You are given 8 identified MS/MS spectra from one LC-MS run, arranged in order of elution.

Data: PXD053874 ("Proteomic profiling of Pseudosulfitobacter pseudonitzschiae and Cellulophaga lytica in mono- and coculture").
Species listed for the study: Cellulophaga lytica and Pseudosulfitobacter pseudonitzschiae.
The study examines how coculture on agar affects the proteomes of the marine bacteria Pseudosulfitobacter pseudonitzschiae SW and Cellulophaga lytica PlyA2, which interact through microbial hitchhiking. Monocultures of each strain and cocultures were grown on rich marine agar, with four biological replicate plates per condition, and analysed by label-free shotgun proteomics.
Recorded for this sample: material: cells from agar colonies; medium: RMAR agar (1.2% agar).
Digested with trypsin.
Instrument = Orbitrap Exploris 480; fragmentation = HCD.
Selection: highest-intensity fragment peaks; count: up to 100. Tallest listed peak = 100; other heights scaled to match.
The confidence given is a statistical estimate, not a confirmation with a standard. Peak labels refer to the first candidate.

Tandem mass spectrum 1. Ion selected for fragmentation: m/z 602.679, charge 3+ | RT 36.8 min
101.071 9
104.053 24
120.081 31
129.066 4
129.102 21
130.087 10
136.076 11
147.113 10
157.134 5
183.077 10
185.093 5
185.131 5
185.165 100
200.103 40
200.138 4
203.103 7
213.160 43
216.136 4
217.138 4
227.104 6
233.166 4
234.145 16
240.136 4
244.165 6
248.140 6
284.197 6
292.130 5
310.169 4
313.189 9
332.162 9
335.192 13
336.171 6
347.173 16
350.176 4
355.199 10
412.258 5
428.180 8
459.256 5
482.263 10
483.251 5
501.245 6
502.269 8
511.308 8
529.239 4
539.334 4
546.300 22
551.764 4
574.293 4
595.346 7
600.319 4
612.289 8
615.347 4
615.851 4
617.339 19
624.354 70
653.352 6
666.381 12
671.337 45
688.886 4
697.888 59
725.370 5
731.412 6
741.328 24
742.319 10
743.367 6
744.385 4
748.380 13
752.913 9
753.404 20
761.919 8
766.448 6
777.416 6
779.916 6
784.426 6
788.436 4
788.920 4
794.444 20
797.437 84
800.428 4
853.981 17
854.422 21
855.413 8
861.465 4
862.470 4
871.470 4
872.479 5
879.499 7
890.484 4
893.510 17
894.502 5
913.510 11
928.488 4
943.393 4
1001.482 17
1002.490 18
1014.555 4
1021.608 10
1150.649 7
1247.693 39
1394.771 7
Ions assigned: 185.165 a2; 797.437 y14++; 624.354 y11++; 697.888 y12++; 213.160 b2; 200.103 int(AQ); 1247.693 y11; 120.081 imm F; 129.102 y1-H2O; 794.444 y7; 753.404 y13-NH3++; 893.510 y8; 853.981 y15++; 347.173 int(AQF); 234.145 y2; 335.192 y3; 666.381 y6; 913.510 b8; 147.113 y1; 482.263 y4; 1021.608 y9; 355.199 int(PEK); 130.087 y1-NH3; 101.071 imm Q; 313.189 int(IAQ); 752.913 y13-H2O++; 502.269 int(FPEK); 761.919 y13++; 511.308 y9++; 1394.771 y12; 1150.649 y10; 595.346 y5; 777.416 y7-NH3; 227.104 int(PE); 284.197 b3; 157.134 int(IA-CO); 185.131 int(IA); 412.258 b4; 788.920 y14-NH3++; 788.436 y14-H2O++; 615.851 y11-H2O++ isotope; 688.886 y12-H2O++; 216.136 y2-H2O; 615.347 y11-H2O++
Candidate sequences: {"VIAQFPEKVQALFTSK": 0.99}

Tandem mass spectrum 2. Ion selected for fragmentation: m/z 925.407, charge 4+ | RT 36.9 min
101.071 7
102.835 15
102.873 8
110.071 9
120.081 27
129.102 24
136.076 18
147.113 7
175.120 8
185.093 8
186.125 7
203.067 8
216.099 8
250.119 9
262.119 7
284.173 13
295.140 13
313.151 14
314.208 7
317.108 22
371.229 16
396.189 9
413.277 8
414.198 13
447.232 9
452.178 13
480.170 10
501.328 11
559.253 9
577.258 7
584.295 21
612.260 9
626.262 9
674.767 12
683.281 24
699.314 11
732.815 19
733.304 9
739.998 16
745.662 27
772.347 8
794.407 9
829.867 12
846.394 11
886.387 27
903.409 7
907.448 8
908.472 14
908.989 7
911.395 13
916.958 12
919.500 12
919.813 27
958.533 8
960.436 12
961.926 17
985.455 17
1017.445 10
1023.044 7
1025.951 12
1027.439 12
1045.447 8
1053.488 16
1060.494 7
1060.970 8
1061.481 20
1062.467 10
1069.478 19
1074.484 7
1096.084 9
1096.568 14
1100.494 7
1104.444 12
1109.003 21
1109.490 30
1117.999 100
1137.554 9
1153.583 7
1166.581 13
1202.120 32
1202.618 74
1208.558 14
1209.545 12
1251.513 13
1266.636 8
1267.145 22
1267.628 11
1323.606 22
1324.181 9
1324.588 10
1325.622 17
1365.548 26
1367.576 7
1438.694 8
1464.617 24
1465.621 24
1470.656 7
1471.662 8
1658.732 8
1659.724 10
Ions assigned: 1117.999 y18++; 1109.490 y18-NH3++; 120.081 imm F; 745.662 y18+++; 1365.548 b11; 129.102 y1-H2O; 683.281 b11++; 1465.621 b12 isotope; 1464.617 b12; 317.108 b3; 1109.003 y18-H2O++; 584.295 y4; 1061.481 y8; 732.815 b12++; 1069.478 y17++; 136.076 imm Y; 961.926 y15++; 313.151 int(PSQ); 1208.558 y9; 284.173 y2; 1251.513 b10; 452.178 a4; 911.395 y14++; 295.140 int(PSQ-H2O); 414.198 int(PSQT); 674.767 b11-NH3++; 1025.951 y16++; 829.867 y13++; 1104.444 b9; 960.436 y7; 846.394 y6; 699.314 y5; 480.170 b4; 1017.445 y16-NH3++; 1659.724 y13 isotope; 110.071 imm H; 626.262 b10++; 447.232 y3; 772.347 b13-H2O++; 216.099 int(SQ); 203.067 b2; 185.093 int(PS); 1060.970 y17-NH3++; 1471.662 y11 isotope; 1658.732 y13; 1470.656 y11; 101.071 imm Q; 262.119 int(FN); 147.113 y1
Candidate sequences: {"SDNYPFHNEFNVPSQTYSTFDFTNFDHYHK": 0.99}

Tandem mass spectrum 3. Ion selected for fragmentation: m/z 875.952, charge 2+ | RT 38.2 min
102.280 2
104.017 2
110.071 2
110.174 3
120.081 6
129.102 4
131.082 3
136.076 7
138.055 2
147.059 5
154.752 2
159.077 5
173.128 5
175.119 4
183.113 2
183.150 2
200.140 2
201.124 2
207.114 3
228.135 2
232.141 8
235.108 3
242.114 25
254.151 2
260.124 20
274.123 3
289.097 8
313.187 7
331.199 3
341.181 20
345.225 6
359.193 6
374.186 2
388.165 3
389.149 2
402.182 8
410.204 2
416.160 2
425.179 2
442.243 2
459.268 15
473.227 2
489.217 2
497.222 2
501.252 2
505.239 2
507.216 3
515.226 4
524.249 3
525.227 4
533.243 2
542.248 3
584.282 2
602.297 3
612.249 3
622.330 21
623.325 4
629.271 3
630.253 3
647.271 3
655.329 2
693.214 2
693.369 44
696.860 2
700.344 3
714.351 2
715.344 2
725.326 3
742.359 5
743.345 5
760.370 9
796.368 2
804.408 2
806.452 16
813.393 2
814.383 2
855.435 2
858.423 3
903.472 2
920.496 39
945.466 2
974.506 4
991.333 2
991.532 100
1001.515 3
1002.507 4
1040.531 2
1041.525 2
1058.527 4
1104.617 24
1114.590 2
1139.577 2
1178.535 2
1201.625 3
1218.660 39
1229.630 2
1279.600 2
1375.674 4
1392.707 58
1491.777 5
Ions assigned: 991.532 y9; 1392.707 y12; 693.369 y6; 920.496 y8; 1218.660 y11; 242.114 b3-H2O; 1104.617 y10; 622.330 y5; 341.181 b4-H2O; 260.124 b3; 806.452 y7; 459.268 y4; 760.370 b7; 289.097 int(C[+71.0371]N); 402.182 int(C[+71.0371]NI); 232.141 y2; 136.076 imm Y; 359.193 b4; 345.225 y3; 742.359 b7-H2O; 159.077 b2; 1491.777 y13; 743.345 b7-NH3; 173.128 int(TV-CO); 1375.674 y12-NH3; 974.506 y9-NH3; 175.119 y1; 515.226 b5-H2O; 1058.527 b10; 630.253 b6-NH3; 207.114 int(AY-CO); 388.165 int(VC[+71.0371]N); 235.108 int(AY); 331.199 a4; 1201.625 y11-NH3; 629.271 b6-H2O; 274.123 int(VC[+71.0371]); 131.082 a2; 228.135 int(NI); 200.140 int(NI-CO); 442.243 y4-NH3; 814.383 b8-NH3; 201.124 int(TV); 903.472 y8-NH3; 533.243 b5; 501.252 int(VC[+71.0371]NI); 813.393 b8-H2O; 183.113 int(TV-H2O); 696.860 y12++
Candidate sequences: {"SATVC[+71.0371]NIANIAYNLGR": 0.90}

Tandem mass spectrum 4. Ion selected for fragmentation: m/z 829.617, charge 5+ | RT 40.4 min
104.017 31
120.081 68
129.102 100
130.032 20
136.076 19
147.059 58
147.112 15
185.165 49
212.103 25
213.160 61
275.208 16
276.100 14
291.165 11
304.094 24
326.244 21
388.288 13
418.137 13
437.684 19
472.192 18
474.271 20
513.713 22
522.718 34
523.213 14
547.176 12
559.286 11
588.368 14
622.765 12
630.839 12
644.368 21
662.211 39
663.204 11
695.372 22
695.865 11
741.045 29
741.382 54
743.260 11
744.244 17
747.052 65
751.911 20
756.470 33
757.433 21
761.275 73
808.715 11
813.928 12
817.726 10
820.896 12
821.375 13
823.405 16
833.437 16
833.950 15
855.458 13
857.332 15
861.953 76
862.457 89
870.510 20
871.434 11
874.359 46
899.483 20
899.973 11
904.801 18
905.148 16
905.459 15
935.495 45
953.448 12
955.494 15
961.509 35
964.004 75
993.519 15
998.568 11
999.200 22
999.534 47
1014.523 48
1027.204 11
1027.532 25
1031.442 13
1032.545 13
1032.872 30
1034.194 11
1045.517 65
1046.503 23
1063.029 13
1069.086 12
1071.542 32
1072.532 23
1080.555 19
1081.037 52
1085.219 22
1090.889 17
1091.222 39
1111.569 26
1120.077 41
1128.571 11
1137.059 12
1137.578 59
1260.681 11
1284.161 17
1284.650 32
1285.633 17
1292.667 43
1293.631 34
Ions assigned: 129.102 y1-H2O; 862.457 y15++ isotope; 861.953 y15++; 964.004 y17++; 761.275 b6; 120.081 imm F; 747.052 y20+++; 213.160 int(VL); 147.059 a1; 185.165 int(VL-CO); 1014.523 y18++; 999.534 y27+++ isotope; 874.359 b7; 935.495 y16++; 1292.667 y23++; 1120.077 y20++; 662.211 b5; 1091.222 y29+++ isotope; 961.509 y26+++; 756.470 y7; 1071.542 y19++; 1032.872 y28+++; 1111.569 y20-NH3++; 212.103 int(PN); 304.094 b2; 999.200 y27+++; 695.372 y12++; 751.911 y13++; 474.271 int(KPTF); 870.510 y8; 136.076 imm Y; 904.801 y24+++; 744.244 b6-NH3; 1284.161 y23-NH3++; 1090.889 y29+++; 275.208 y2; 833.437 y14++; 955.494 y17-NH3++; 857.332 b7-NH3; 147.112 y1; 276.100 a2; 588.368 y5; 418.137 b3; 1063.029 y19-NH3++; 388.288 y3; 547.176 b4; 953.448 b16++; 630.839 y11++; 820.896 b14-NH3++; 743.260 b6-H2O; 1260.681 y11
Candidate sequences: {"C[+71.0371]ENEDVLC[+71.0371]TLGIKPTFPNTGFGYIEFDKNPAAEIKK": 0.90}

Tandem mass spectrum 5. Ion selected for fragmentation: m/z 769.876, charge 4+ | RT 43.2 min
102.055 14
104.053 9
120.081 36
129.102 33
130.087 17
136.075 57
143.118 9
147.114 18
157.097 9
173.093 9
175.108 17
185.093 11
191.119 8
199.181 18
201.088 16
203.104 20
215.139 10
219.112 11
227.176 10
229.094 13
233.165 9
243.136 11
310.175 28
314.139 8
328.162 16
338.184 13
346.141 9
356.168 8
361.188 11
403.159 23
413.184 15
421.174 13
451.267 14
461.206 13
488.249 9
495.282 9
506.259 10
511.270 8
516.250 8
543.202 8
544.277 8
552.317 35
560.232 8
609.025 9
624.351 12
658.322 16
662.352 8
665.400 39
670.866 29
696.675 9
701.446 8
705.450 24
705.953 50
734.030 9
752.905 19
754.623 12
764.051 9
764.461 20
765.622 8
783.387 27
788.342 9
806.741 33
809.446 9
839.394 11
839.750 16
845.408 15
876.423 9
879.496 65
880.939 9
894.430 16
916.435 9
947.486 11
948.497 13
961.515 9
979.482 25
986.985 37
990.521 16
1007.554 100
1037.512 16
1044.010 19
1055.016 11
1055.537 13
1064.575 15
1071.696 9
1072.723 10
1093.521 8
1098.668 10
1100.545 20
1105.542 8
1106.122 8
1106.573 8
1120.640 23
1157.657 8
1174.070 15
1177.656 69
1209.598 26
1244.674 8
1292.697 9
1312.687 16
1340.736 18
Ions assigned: 136.075 imm Y; 120.081 imm F; 129.102 y1-H2O; 806.741 y22+++; 310.175 y2; 1209.598 y22++; 979.482 y18++; 1100.545 y20++; 203.104 b2; 1044.010 y19++; 147.114 y1; 175.108 a2; 130.087 y1-NH3; 894.430 y16++; 839.750 y23+++; 328.162 int(NNV); 1174.070 y21++; 102.055 imm E; 185.093 b2-H2O; 788.342 y6; 734.030 y20+++; 916.435 y7; 314.139 b3-H2O; 765.622 prec-NH3++++; 560.232 b5; 543.202 b5-NH3
Candidate sequences: {"TTENNVAFLEGLGTKAEENAAKYAEDYK": 0.90}

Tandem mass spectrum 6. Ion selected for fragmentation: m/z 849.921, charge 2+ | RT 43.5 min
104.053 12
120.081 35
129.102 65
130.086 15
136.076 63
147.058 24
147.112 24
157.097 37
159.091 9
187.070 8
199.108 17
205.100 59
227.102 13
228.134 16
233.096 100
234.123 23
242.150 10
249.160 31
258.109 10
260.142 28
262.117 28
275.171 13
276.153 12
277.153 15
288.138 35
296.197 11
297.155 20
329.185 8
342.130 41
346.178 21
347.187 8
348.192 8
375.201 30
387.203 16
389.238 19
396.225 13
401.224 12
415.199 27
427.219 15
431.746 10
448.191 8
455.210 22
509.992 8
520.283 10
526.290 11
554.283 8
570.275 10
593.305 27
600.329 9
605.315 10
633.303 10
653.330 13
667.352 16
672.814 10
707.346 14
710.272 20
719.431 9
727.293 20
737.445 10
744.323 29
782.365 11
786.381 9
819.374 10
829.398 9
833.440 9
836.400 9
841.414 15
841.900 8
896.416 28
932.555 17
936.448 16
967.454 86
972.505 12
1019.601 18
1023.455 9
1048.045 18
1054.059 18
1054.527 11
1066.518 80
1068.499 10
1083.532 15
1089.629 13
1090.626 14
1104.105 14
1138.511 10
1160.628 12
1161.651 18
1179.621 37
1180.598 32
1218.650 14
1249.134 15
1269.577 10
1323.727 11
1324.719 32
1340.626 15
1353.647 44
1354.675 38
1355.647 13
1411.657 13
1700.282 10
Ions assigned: 233.096 b2; 967.454 y8; 1066.518 y9; 129.102 y1-H2O; 205.100 a2; 1353.647 y11; 1179.621 y10; 120.081 imm F; 896.416 y7; 147.112 y1; 346.178 b3; 389.238 y3; 667.352 y5; 387.203 int(C[+71.0371]LV); 841.414 prec-NH3++; 130.086 y1-NH3; 104.053 imm M; 276.153 y2; 782.365 y6; 520.283 y4; 605.315 a5; 633.303 b5
Candidate sequences: {"TMIC[+71.0371]LVANDFMLEK": 0.90}

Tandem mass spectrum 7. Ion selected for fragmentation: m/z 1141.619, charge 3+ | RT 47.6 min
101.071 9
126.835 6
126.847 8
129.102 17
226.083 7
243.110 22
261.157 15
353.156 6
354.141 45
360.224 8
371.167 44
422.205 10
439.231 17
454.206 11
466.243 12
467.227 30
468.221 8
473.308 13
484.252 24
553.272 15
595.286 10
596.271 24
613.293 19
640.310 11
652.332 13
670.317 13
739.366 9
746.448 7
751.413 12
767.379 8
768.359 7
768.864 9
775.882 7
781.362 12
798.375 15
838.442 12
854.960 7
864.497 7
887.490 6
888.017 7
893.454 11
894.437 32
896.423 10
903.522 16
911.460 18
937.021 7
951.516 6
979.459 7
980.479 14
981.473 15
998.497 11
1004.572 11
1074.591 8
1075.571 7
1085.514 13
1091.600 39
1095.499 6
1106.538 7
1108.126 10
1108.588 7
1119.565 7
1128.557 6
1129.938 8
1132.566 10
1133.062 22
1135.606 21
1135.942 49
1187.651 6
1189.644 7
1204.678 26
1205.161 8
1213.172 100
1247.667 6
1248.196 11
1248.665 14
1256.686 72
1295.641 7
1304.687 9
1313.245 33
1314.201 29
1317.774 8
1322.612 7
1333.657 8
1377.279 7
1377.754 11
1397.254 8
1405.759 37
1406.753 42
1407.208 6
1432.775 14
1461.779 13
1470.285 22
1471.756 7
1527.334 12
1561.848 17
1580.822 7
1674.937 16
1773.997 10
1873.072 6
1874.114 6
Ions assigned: 1213.172 y23++; 1256.686 y24++; 1135.942 prec-NH3+++; 354.141 b3-NH3; 371.167 b3; 1091.600 y11; 1405.759 y27++; 1313.245 y25++; 894.437 b8-NH3; 467.227 b4-NH3; 1204.678 y12; 484.252 b4; 596.271 b5-NH3; 243.110 b2; 1470.285 y28++; 1135.606 prec-H2O+++; 613.293 b5; 911.460 b8; 129.102 y1-H2O; 1561.848 y15; 1674.937 y16; 903.522 y9; 981.473 b9-NH3; 798.375 b7; 553.272 int(PNQNV); 1432.775 y14; 980.479 b9-H2O; 670.317 b6; 1461.779 y28-NH3++; 466.243 b4-H2O; 781.362 b7-NH3; 454.206 int(PNQN); 1004.572 y10; 998.497 b9; 1248.196 y24-NH3++; 893.454 b8-H2O; 595.286 b5-H2O; 1773.997 y17; 101.071 a1; 1317.774 y13; 1074.591 y11-NH3; 1397.254 y27-NH3++; 226.083 b2-NH3; 1580.822 b30-NH3++; 937.021 y18++; 1377.279 y26++; 1247.667 y24-H2O++; 353.156 b3-H2O; 887.490 y17++; 1873.072 y18; 1187.651 y12-NH3
Candidate sequences: {"QNQIEGQLSPNQNVVVIEDLISTGKSSLNAVK": 0.90}

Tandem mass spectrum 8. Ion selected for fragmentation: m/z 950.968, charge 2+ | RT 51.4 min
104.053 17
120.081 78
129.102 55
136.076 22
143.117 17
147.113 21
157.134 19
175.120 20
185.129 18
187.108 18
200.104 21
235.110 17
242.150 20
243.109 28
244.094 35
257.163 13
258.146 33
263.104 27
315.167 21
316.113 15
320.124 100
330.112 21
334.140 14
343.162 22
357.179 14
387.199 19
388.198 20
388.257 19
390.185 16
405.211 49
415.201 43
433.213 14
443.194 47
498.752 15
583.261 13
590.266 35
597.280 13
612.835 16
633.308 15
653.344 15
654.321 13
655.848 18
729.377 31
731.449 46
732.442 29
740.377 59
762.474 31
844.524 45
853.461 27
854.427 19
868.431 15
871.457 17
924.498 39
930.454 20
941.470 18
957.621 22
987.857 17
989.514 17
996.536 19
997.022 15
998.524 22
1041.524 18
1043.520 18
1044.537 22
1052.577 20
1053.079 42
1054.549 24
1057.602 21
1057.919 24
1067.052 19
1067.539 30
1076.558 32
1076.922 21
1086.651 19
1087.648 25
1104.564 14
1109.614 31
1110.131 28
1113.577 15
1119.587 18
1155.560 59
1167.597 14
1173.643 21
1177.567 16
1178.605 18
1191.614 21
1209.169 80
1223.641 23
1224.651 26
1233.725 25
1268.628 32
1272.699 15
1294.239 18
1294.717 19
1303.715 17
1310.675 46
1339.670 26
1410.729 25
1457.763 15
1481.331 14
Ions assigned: 120.081 imm F; 1155.560 y10; 1268.628 y11; 243.109 b2; 1339.670 y12; 1410.729 y13; 136.076 imm Y; 175.120 y1; 104.053 imm M; 633.308 b6; 583.261 y4
Candidate sequences: {"NQFTAALSTIEAAYNMR": 0.90}